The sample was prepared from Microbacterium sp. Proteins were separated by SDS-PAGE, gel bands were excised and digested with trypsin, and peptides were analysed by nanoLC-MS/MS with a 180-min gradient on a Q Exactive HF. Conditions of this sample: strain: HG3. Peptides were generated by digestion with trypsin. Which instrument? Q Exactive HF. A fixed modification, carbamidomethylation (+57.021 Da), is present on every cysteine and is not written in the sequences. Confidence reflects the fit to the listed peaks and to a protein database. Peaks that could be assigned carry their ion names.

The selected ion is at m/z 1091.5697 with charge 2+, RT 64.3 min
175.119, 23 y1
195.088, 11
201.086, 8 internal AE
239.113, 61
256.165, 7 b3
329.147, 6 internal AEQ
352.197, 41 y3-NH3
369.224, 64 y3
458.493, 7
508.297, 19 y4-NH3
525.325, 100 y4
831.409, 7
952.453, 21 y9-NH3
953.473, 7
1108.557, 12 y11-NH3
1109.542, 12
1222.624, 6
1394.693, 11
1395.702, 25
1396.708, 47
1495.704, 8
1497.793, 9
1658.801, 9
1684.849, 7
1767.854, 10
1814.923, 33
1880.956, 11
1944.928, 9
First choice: ALAEQGFGGILGVGQGSDRPPR (low)